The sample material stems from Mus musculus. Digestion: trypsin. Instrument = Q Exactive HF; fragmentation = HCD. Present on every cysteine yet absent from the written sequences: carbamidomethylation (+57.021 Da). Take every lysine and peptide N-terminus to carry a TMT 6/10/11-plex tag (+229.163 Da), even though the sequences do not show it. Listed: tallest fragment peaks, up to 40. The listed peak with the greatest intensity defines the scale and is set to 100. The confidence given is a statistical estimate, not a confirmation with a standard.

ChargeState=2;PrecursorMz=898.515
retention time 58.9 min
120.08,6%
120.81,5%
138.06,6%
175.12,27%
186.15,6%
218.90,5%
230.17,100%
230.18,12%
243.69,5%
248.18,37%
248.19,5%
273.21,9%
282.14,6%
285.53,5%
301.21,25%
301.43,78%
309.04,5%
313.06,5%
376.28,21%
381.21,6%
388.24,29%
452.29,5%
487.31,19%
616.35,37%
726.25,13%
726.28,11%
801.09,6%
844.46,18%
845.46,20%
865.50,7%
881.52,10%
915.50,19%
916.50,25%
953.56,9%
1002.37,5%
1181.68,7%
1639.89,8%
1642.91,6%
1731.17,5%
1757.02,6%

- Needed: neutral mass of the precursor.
  Evaluating 2 × (m/z − 1.00728) gives 1795.015 Da.

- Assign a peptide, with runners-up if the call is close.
  ASVEVEAPPSVVLNR
Confidence: firm, 99%

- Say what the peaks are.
  175.12 is y1 | 230.17 is intact tag | 273.21 is a1 | 282.14 is int. PPS | 301.21 is b1 | 381.21 is int. PPSV | 388.24 is b2 | 487.31 is b3 | 616.35 is b4 | 844.46 is b6 | 881.52 is y8 | 915.50 is b7

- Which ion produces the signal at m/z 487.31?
  The m/z 487.31 peak is b3, meaning the first 3 residues (ASV), charge 1+.

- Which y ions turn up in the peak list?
  y1 and y8.